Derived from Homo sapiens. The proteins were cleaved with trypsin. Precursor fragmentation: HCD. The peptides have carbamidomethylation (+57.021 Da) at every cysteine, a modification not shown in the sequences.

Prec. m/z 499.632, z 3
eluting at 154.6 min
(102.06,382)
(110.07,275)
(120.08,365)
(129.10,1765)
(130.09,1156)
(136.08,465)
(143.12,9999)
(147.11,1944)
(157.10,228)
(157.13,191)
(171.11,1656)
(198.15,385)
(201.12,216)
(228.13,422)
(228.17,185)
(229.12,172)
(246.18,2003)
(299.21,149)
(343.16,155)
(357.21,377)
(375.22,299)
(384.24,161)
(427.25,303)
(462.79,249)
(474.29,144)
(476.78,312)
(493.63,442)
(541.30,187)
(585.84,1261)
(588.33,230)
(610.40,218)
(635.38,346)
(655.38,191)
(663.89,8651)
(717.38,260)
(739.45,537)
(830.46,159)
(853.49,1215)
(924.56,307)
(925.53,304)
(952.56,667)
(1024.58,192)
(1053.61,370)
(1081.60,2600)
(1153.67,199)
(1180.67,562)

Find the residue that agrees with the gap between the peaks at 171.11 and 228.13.
The two peaks differ by 57.02; this matches glycine (G), residue mass 57.02.

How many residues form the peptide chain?
Residue count: 14.

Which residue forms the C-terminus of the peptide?
Residue: lysine (K).

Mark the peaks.
y_1 = 147.11, y_2 = 246.18, y_3 = 375.22, y_4 = 474.29, y_5 = 588.33, y_6 = 717.38, y_7 = 830.46, y_10^2 = 585.84, y_11^2 = 635.38, y_12^2 = 663.89, b_2 = 171.11, b_3 = 228.13, y_1-H2O = 129.10, y_1-NH3 = 130.09, y_2-H2O = 228.17, y_3-H2O = 357.21, y_8-H2O = 925.53, y_10-NH3 = 1153.67, y_12-NH3^2 = 655.38, a_2 = 143.12, prec-H2O^3 = 493.63, internal GV = 157.10, internal VE-CO = 201.12, internal VE = 229.12, internal ENV = 343.16, internal GVAR = 384.24, imm(E) = 102.06

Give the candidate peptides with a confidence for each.
  GIGVARILENVEVK [99%]

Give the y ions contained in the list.
y1, y2, y3, y4, y5, y6, y7, y10, y11 and y12.

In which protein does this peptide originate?
Peptidyl-prolyl cis-trans isomerase D (PPID, Q08752), residues 155 to 168.

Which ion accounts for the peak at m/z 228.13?
The signal at m/z 228.13 is annotated b_3: the first 3 residues (GIG), charge 1+.

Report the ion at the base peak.
At m/z 143.12: a_2, corresponding to the first 2 residues (GI), charge 1+, minus CO.